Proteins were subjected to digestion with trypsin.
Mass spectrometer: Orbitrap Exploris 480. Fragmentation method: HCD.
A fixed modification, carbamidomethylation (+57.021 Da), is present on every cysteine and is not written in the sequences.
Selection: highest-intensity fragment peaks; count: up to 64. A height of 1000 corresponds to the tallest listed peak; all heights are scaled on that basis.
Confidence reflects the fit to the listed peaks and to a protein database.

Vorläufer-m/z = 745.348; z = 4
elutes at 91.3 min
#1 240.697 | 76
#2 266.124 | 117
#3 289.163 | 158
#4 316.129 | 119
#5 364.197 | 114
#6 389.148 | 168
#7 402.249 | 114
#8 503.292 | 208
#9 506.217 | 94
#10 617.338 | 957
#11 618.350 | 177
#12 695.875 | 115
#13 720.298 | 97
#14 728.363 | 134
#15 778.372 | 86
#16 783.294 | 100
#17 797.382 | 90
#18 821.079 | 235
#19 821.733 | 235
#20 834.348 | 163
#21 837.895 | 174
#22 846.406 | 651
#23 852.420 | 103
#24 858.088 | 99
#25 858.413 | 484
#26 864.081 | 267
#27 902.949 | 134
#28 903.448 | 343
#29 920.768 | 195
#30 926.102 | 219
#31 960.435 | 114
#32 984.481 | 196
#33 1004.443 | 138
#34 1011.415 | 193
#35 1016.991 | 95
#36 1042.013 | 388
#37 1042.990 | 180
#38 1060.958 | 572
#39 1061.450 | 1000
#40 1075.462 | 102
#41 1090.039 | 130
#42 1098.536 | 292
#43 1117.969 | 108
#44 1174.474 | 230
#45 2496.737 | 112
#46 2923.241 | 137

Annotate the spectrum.
266.124 [internal AGH] | 289.163 [y2] | 316.129 [internal WE] | 364.197 [y6-H2O²⁺] | 389.148 [b3] | 402.249 [y3] | 503.292 [y4] | 506.217 [b9²⁺] | 617.338 [y5] | 695.875 [y11²⁺] | 728.363 [y6-NH3] | 778.372 [y19³⁺] | 783.294 [b7] | 797.382 [y20³⁺] | 821.079 [y21³⁺] | 837.895 [y14-NH3²⁺] | 846.406 [y14²⁺] | 864.081 [y22³⁺] | 902.949 [y15²⁺] | 926.102 [y23³⁺] | 984.481 [y16²⁺] | 1011.415 [b9] | 1042.013 [y17²⁺] | 1060.958 [b18²⁺] | 1090.039 [y18-NH3²⁺] | 1098.536 [y18²⁺] | 1174.474 [b10]

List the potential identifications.
SDWEAGHIDYLGEDRFDNIQNTINR [confident, 99%]

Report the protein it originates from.
glycogenin glucosyltransferase (RvY_10136-1, A0A1D1VGA2, Ramazzottius varieornatus), residues 289 to 313.

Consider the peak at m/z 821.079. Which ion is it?
What appears at m/z 821.079 is y21³⁺, namely the last 21 residues (AGHIDYLGEDRFDNIQNTINR), charge 3+.